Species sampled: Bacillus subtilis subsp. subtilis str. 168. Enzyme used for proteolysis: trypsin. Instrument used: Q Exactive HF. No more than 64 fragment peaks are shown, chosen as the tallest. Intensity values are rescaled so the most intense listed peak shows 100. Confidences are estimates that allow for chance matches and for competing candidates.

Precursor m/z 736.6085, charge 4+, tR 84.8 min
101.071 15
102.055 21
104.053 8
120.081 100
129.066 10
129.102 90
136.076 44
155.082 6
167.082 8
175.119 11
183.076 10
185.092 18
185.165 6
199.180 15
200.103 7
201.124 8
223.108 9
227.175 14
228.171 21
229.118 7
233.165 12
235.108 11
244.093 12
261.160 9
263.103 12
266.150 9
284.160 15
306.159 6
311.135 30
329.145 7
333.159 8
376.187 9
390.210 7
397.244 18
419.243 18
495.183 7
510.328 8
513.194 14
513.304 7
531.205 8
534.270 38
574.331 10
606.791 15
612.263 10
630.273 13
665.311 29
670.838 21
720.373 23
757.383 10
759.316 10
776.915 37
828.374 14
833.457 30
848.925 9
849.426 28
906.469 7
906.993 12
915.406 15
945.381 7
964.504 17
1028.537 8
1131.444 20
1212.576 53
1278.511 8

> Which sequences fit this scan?
EAQSDVEEGADFLIVKPSLSYMDIMR
Probability correct: 0.99

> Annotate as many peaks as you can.
101.071 (imm Q) | 102.055 (a1) | 104.053 (imm M) | 120.081 (imm F) | 129.066 (internal-GA) | 136.076 (imm Y) | 167.082 (internal-PS-18) | 175.119 (y1) | 183.076 (b2-18) | 185.092 (internal-PS) | 199.180 (internal-LI-28) | 200.103 (internal-AQ) | 201.124 (internal-SL) | 227.175 (internal-LI) | 228.171 (internal-VK) | 229.118 (internal-VE) | 233.165 (internal-FL-28) | 235.108 (internal-DF-28) | 244.093 (internal-GAD) | 261.160 (internal-FL) | 263.103 (internal-DF) | 306.159 (y2) | 311.135 (b3-18) | 329.145 (b3) | 333.159 (y5^2) | 376.187 (internal-DFL) | 419.243 (y3) | 513.194 (b5-18) | 531.205 (b5) | 534.270 (y4) | 606.791 (y10^2) | 612.263 (b6-18) | 630.273 (b6) | 665.311 (y5) | 670.838 (y11^2) | 720.373 (y12^2) | 759.316 (b7) | 776.915 (y13^2) | 828.374 (y6) | 833.457 (y14^2) | 906.993 (y15^2) | 915.406 (y7) | 945.381 (b9) | 964.504 (y16^2) | 1028.537 (y18^2) | 1131.444 (b11) | 1212.576 (y10) | 1278.511 (b12)